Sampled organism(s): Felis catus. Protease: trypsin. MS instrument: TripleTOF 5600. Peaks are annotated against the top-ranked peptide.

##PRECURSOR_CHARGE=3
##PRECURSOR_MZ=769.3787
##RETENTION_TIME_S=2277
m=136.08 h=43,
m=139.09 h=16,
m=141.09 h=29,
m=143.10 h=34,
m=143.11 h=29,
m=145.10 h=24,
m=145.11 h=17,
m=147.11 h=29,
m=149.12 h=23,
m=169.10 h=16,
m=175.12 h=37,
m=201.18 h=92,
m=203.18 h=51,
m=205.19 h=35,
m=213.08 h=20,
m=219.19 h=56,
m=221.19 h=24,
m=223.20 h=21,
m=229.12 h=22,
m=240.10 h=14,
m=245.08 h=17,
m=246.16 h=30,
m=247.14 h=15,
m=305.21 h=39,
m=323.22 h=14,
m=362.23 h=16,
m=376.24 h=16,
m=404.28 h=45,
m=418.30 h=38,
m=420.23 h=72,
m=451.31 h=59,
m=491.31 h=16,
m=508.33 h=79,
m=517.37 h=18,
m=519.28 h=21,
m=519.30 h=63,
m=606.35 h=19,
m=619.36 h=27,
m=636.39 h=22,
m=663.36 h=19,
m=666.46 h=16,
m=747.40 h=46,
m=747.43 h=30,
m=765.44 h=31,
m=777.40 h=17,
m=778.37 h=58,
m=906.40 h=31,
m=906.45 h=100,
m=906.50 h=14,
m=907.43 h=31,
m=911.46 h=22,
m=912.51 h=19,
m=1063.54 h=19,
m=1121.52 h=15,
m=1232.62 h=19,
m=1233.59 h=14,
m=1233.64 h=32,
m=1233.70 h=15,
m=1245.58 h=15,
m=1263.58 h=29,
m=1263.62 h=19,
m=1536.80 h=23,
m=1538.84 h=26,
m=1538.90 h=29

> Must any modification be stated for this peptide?
Yes. Reportable: an iTRAQ 8-plex tag on the N-terminus and an iTRAQ 8-plex tag on K15.

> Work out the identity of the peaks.
451.31 y1 +K(itraq8), 508.33 y2 +G, 636.39 y3 +Q, 765.44 y4 +E, 912.51 y5 +F, 420.23 b1 +(itraq8)-D, 519.30 b2 +V, 606.35 b3 +S, 663.36 b4 +G, 778.37 b5 +D, 906.45 b6 +Q, 1263.62 b9 +IED, 246.16 y2-NH3^2, 619.36 y3-NH3, 747.43 y4-H2O, 1245.58 b9-H2O, 491.31 a2, 305.21 cleaved tag

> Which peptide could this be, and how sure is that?
#1 (itraq8)-DVSGDQIEDMFEQGK(itraq8): confident

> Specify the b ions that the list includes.
b1, b2, b3, b4, b5, b6 and b9.

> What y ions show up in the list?
y1, y2, y3, y4 and y5.